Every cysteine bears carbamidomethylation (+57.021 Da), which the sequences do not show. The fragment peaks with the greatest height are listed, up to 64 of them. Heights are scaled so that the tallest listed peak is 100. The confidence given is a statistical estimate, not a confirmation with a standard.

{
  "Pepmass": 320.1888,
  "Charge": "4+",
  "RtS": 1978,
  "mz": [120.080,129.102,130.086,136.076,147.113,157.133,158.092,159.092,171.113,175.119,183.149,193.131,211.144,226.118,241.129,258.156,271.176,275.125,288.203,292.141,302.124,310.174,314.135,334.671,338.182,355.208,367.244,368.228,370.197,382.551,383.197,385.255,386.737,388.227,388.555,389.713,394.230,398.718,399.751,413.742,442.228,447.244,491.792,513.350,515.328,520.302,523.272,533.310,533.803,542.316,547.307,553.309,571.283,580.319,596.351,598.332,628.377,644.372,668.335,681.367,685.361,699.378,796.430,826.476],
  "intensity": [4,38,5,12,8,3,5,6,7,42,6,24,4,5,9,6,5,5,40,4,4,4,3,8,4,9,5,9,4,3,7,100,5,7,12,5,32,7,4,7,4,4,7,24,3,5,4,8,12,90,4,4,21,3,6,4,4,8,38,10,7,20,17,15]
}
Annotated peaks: 175.12 y1 +R, 288.20 y2 +L, 385.26 y3 +P, 193.13 y3^2, 513.35 y4 +K, 628.38 y5 +D, 826.48 y7 +PT, 413.74 y7^2, 491.79 y8^2 +R, 542.32 y9^2 +T, 394.23 y10^3 +P, 383.20 b7^2, 447.24 b8^2 +K, 158.09 y1-NH3, 271.18 y2-NH3, 367.24 y3-H2O, 368.23 y3-NH3, 533.31 y9-H2O^2, 533.80 y9-NH3^2, 183.15 int PL-CO, 211.14 int PL, 258.16 int TR, 314.14 int PTD, 355.21 int PTR, 442.23 int PTDK, 553.31 int PTRPT, 668.34 int PTRPTD
Possible identities:
#1 PPTRPTDKPLR (0.99)
Mods: none; Chemical formula: C56H96N18O16; Precursor error: +0.7 ppm; Share of listed intensity explained: 64%; Observed mass: 1276.726 Da; Residues whose order the peaks leave open: P5-T6

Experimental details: Sample: Homo sapiens. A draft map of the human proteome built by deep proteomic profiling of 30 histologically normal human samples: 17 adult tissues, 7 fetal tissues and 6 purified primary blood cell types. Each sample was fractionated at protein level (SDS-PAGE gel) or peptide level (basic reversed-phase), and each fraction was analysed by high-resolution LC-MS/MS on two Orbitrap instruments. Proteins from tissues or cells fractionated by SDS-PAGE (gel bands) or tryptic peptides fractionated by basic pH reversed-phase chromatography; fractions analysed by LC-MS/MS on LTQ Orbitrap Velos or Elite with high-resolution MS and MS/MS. How were the ions fragmented? By HCD.